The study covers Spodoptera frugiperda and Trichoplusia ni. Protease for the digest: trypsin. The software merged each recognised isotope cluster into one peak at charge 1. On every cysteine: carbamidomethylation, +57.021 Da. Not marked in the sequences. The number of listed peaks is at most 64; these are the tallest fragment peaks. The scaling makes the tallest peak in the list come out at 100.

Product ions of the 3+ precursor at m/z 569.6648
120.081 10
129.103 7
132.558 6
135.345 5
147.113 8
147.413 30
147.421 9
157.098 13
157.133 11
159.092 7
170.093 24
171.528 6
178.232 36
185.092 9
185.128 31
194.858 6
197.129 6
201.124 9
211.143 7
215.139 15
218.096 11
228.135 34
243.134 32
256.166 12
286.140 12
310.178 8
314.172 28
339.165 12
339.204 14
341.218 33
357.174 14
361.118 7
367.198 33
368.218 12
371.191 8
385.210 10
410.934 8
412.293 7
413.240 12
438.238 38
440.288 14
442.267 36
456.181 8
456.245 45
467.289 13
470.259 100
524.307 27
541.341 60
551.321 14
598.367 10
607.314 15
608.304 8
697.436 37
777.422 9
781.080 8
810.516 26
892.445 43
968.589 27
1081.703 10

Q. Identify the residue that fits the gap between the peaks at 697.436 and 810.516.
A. Peak-to-peak difference 113.080; matches leucine or isoleucine (L/I), residue mass 113.084.

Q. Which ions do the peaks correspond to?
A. y1 +K (147.113); y3 +PP (341.218); y5 +TR (598.367); y6 +V (697.436); y7 +L (810.516); y9 +SA (968.589); y10++ +I (541.341); b2 +SP (185.092); y1-H2O (129.103); b6-H2O (608.304); a2 (157.098); a3 (286.140); internal-ELA (314.172)

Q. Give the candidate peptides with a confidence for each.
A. SPELAQISALVTRPPK [99%]

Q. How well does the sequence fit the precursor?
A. By calculation the m/z is 569.6648, which means an error of -0.1 ppm.